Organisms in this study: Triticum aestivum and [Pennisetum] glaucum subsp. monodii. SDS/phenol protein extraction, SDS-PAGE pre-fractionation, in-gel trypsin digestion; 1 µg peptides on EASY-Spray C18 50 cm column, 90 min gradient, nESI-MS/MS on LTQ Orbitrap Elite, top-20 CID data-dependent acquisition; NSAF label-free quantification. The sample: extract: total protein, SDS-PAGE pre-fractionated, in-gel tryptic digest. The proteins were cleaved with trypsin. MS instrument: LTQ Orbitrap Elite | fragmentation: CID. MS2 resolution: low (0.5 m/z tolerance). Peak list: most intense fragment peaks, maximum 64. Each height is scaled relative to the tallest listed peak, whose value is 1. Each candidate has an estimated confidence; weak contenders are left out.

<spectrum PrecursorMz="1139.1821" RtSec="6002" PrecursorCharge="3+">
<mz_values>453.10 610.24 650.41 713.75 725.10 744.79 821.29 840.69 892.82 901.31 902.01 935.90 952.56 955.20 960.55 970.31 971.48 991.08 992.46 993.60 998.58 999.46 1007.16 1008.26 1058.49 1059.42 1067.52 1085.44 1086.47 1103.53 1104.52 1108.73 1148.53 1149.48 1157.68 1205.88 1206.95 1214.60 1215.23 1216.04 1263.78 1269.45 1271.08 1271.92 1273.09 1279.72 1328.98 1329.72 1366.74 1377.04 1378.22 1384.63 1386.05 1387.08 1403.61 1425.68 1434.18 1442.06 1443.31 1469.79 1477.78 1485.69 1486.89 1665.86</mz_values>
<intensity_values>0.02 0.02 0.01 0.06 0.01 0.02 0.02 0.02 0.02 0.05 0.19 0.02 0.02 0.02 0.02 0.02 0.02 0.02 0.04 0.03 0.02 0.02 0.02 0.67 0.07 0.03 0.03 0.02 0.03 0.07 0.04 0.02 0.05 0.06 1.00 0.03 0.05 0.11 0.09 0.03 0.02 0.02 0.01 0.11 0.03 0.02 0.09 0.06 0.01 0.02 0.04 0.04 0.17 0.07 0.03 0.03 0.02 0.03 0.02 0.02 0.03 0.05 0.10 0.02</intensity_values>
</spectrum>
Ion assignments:
m/z 992.46: y8
m/z 1425.68: y11 +RNY
m/z 901.31: y14^2+ +NFD
m/z 1214.60: y20^2+
m/z 1328.98: y22^2+ +DL
m/z 1386.05: y23^2+ +N
m/z 1442.06: y24^2+ +L
m/z 1485.69: y25^2+ +S
m/z 1103.53: b11
m/z 998.58: y16-18^2+
m/z 970.31: b10-18
m/z 1086.47: b11-17
m/z 971.48: b10-18 isotope
m/z 1104.52: b11 isotope
Hits:
- N[+0.9840]GDGTSLNDLDPTTPDNFDRNYFTNLEVNR (prob. 35%)
- NGDGTSLNDLDPTTPDN[+0.9840]FDRNYFTNLEVNR (prob. 25%)
- NGDGTSLNDLDPTTPDNFDRN[+0.9840]YFTNLEVNR (prob. 20%)
- NGDGTSLNDLDPTTPDNFDRNYFTN[+0.9840]LEVNR (prob. 10%)
Observed mass: 3414.524 Da